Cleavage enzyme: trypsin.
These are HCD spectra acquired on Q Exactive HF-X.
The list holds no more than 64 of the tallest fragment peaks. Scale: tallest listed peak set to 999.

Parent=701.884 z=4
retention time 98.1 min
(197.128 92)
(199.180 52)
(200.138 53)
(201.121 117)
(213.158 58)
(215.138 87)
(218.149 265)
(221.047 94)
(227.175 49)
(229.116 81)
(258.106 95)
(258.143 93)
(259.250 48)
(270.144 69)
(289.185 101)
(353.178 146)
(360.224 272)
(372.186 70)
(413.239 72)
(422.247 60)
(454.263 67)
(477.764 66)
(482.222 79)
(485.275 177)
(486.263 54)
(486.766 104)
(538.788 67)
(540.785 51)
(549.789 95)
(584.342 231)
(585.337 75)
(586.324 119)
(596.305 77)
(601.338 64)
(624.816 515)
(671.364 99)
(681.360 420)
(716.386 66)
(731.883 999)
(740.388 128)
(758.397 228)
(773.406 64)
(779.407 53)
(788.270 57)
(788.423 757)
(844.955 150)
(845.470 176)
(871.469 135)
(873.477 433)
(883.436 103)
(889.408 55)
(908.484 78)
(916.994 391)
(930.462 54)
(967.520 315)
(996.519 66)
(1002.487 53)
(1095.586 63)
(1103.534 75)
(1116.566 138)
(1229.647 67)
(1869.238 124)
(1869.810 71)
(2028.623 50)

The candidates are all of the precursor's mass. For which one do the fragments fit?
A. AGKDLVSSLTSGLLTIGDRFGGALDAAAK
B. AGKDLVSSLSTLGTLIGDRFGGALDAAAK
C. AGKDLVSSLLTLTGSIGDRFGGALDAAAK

The answer is A. Count of matched b and y ions: 21 for A, 17 for B and 15 for C.

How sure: confident, 99%
Marked peaks: {"218.149": "y2", "289.185": "y3", "360.224": "y4", "716.386": "y8", "773.406": "y9", "538.788": "y11²⁺", "596.305": "y12²⁺", "624.816": "y13²⁺", "681.360": "y14²⁺", "731.883": "y15²⁺", "788.423": "y16²⁺", "844.955": "y17²⁺", "873.477": "y18²⁺", "916.994": "y19²⁺", "967.520": "y20²⁺", "372.186": "b4", "485.275": "b5", "584.342": "b6", "671.364": "b7", "758.397": "b8", "871.469": "b9", "486.766": "b10²⁺", "1116.566": "b12", "1229.647": "b13", "200.138": "y2-H2O", "201.121": "y2-NH3", "779.407": "y16-H2O²⁺", "908.484": "y19-NH3²⁺", "740.388": "b8-H2O", "477.764": "b10-H2O²⁺", "549.789": "b12-H2O²⁺", "197.128": "internal LT-H2O", "199.180": "internal LL-CO", "213.158": "internal LV", "215.138": "internal LT", "227.175": "internal LL", "229.116": "internal DL", "258.106": "internal DAA", "258.143": "internal SGL"}